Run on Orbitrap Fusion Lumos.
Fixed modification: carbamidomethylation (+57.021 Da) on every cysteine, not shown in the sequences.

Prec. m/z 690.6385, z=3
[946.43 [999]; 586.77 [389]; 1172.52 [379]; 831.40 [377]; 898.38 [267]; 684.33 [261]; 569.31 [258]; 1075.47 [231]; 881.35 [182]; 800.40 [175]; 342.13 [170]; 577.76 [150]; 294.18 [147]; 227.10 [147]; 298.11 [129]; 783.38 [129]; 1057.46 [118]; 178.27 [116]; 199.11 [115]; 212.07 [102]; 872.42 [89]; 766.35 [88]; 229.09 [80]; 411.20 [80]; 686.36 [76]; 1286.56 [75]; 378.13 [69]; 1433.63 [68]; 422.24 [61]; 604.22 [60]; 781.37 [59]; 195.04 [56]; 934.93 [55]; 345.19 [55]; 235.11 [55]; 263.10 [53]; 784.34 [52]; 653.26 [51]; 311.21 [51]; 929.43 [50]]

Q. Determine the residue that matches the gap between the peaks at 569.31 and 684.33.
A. The gap comes to 115.02. The residue that fits is aspartate (D), residue mass 115.03.

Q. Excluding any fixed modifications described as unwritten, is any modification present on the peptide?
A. Yes. Modification list: phosphorylation on S3.

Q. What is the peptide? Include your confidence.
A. NNS[Phospho]LKFNPEDFDFQFK, 99%

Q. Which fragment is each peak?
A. internal PE-CO at 199.11, b2-NH3 at 212.07, internal PE at 227.10, b2 at 229.09, internal DF-CO at 235.11, internal DF at 263.10, y2 at 294.18, b3-H3PO4 at 298.11, internal PED at 342.13, internal DFD at 378.13, b4-H3PO4 at 411.20, y3 at 422.24, y4 at 569.31, y9-H2O++ at 577.76, y9++ at 586.77, internal PEDFD at 604.22, y5 at 684.33, b6-H3PO4 at 686.36, y12++ at 781.37, b6 at 784.34, b7-H3PO4 at 800.40, y6 at 831.40, y14-H3PO4++ at 872.42, b7-NH3 at 881.35, b7 at 898.38, y7 at 946.43, y8-H2O at 1057.46, y8 at 1075.47, y9 at 1172.52, y10 at 1286.56, y11 at 1433.63

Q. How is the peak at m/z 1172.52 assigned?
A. The identity of the m/z 1172.52 peak is y9: the last 9 residues (PEDFDFQFK), charge 1+.